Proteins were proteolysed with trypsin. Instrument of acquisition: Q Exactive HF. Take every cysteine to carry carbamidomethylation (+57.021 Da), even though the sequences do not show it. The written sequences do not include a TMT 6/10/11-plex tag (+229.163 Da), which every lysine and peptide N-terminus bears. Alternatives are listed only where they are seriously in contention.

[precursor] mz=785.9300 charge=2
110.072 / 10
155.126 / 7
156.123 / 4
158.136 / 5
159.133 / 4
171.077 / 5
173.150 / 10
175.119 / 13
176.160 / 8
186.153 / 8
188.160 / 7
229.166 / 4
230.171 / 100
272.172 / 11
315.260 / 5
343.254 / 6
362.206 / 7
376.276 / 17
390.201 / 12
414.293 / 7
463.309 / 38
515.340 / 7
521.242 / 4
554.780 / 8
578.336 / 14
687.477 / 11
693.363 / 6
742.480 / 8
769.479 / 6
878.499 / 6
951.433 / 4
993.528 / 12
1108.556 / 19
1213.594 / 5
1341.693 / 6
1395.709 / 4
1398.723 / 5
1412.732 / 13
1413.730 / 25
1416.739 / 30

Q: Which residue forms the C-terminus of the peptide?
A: Lysine, K.

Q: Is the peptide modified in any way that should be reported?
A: Nope.

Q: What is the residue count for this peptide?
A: Number of residues: 7.

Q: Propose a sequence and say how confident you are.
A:
#1 CMKDDSK (0.99)

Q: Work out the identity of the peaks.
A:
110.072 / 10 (unknown)
155.126 / 7 (unknown)
156.123 / 4 (unknown)
158.136 / 5 (unknown)
159.133 / 4 (unknown)
171.077 / 5 (unknown)
173.150 / 10 (unknown)
175.119 / 13 (unknown)
176.160 / 8 (unknown)
186.153 / 8 (unknown)
188.160 / 7 (unknown)
229.166 / 4 (unknown)
230.171 / 100 (cleaved tag)
272.172 / 11 (unknown)
315.260 / 5 (unknown)
343.254 / 6 (unknown)
362.206 / 7 (a1)
376.276 / 17 (y1)
390.201 / 12 (b1)
414.293 / 7 (unknown)
463.309 / 38 (y2)
515.340 / 7 (unknown)
521.242 / 4 (b2)
554.780 / 8 (b5++)
578.336 / 14 (y3)
687.477 / 11 (unknown)
693.363 / 6 (y4)
742.480 / 8 (unknown)
769.479 / 6 (unknown)
878.499 / 6 (b3)
951.433 / 4 (unknown)
993.528 / 12 (b4)
1108.556 / 19 (b5)
1213.594 / 5 (unknown)
1341.693 / 6 (unknown)
1395.709 / 4 (unknown)
1398.723 / 5 (unknown)
1412.732 / 13 (unknown)
1413.730 / 25 (unknown)
1416.739 / 30 (unknown)

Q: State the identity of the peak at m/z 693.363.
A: Peak at m/z 693.363, assigned y4: the last 4 residues (DDSK), charge 1+.

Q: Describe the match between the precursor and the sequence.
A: Expected m/z 785.9304; deviation -0.6 ppm.

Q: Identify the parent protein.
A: Troponin C, slow skeletal and cardiac muscles (Tnnc1, P19123), residues 84 to 90.

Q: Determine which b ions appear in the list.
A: b1, b2, b3, b4 and b5.